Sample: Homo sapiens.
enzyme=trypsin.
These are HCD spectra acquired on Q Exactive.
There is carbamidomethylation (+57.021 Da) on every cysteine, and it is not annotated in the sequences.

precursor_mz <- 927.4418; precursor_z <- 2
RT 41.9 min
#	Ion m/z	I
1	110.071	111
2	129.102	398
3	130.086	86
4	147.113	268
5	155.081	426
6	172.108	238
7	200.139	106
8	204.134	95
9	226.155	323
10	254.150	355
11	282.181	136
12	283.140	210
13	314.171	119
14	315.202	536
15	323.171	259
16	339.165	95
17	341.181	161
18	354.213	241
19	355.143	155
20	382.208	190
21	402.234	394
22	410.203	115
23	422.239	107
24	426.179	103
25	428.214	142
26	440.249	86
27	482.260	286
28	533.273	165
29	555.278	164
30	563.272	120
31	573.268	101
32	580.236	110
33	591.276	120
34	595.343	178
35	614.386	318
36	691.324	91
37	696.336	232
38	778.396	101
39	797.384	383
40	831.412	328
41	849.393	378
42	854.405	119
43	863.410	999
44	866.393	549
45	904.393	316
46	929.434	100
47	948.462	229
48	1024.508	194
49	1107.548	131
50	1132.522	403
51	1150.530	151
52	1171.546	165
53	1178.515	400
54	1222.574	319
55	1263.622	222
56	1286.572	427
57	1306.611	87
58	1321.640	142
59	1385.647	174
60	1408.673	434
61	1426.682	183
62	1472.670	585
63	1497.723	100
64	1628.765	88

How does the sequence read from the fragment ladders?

The neutral mass is 1852.869 Da for the 2+ precursor at m/z 927.4418.

y ions: C-terminus first, starting mass water plus a proton (19.018):
y1 147.113: +128.095 = K
y3 315.202: +168.089 = a gap that may be A + P (this step gives no order)
y4 402.234: +87.032 = S
y5 533.273: +131.039 = M
y6 696.336: +163.063 = Y
y7 797.384: +101.048 = T
y9 1024.508: +227.124 = a gap that may be A + R, or L/I + N, or Q + V (this step gives no order)
y10 1171.546: +147.038 = M(+15.99)
y11 1286.572: +115.026 = D
y12 1385.647: +99.075 = V
y13 1472.670: +87.023 = S
y 1628.765: +156.095 = a gap that may be R, or G + V (this step gives no order)
Intact peptide (MH+) less the final y ion: 225.11 = a gap that may be P + Q (this step gives no order)

From the N-terminus, the b series, with one proton (1.007) as its origin:
b 283.140: +282.133 = a stretch of undetermined residues
b 382.208: +99.068 = V

From b 283.140, y 1628.765 and the neutral mass: 57.02 = G

So far the sequence reads [225.11 Da]GVSVDM[+15.9949][227.124 Da]TYMS[168.089 Da]K, with masses in place of the unread parts.

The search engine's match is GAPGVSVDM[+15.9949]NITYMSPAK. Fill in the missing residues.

225.11: GAP, 225.111 by calculation
227.124: NI, 227.127 by calculation
168.089: PA, 168.090 by calculation
Peptide mass: 1852.870 Da (calculated).

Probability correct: 0.99
Ions assigned: 129.102 -> y1-H2O, 130.086 -> y1-NH3, 147.113 -> y1, 200.139 -> y2-H2O, 254.150 -> int(PGV), 283.140 -> b4, 315.202 -> y3, 341.181 -> int(PGVS), 354.213 -> a5, 382.208 -> b5, 402.234 -> y4, 440.249 -> int(PGVSV), 533.273 -> y5, 555.278 -> int(PGVSVD), 696.336 -> y6, 797.384 -> y7, 831.412 -> y16-CH4SO++, 854.405 -> y16-H2O++, 863.410 -> y16++, 1024.508 -> y9, 1107.548 -> y10-CH4SO, 1171.546 -> y10, 1222.574 -> y11-CH4SO, 1286.572 -> y11, 1321.640 -> y12-CH4SO, 1385.647 -> y12, 1408.673 -> y13-CH4SO, 1472.670 -> y13, 1628.765 -> y15